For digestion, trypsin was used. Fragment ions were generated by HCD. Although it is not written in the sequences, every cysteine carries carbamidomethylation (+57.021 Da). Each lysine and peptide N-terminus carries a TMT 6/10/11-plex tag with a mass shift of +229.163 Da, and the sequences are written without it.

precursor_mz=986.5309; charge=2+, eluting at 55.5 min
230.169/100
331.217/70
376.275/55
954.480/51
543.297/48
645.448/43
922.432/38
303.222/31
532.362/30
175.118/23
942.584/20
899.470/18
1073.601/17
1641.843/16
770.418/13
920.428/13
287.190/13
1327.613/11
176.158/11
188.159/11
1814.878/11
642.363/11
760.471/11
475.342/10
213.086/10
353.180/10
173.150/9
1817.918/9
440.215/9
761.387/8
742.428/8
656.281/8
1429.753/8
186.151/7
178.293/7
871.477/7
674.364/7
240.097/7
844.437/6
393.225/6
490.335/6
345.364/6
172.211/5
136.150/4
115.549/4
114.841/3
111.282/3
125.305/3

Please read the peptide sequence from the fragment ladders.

The precursor sits at m/z 986.5309 with charge 2+, so the neutral mass is 1971.047 Da.

y series read C-terminus first; origin at water plus a proton (19.018):
y1 376.275: +357.257 = K(+229.16)
y2 475.342: +99.067 = V
y3 532.362: +57.020 = G
y4 645.448: +113.086 = L/I
y5 760.471: +115.023 = D
y(n) 1073.601: +313.130 = a gap that this step does not resolve
y(n) 1429.753: +356.152 = a gap that this step does not resolve
y(n) 1641.843: +212.090 = a gap consistent with D + P
From the last y ion to the whole peptide (MH+): 330.21 = T with the terminal +229.16

Here is the b series, read from the N-terminus and starting from a proton (1.007):
b1 331.217: +330.210 = T with the terminal +229.16
b3 543.297: +212.080 = a gap consistent with D + P
b4 642.363: +99.066 = V
b5 770.418: +128.055 = Q
b6 899.470: +129.052 = E
b(n) 1327.613: +428.143 = a gap that this step does not resolve

So far the sequence reads T<gap 212.080>VQE<gap 313.130>DLGVK, with masses in place of the unread parts. Each L may be isoleucine.

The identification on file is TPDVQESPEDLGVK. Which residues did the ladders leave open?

212.080 Da is PD, whose residues add up to 212.080.
313.130 Da is SPE, whose residues add up to 313.127.
The whole peptide comes to 1971.057 Da, against 1971.047 measured.

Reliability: 0.99
Annotation: internal-PD (213.086) | whole tag (230.169) | a(1) (303.222) | b(1) (331.217) | y(1) (376.275) | internal-PDVQ (440.215) | y(2) (475.342) | y(3) (532.362) | b(3) (543.297) | b(4) (642.363) | y(4) (645.448) | internal-PDVQES (656.281) | a(5) (742.428) | y(5) (760.471) | b(5) (770.418) | b(6) (899.470) | y(8) (1073.601) | b(10) (1327.613) | y(11) (1429.753) | y(13) (1641.843)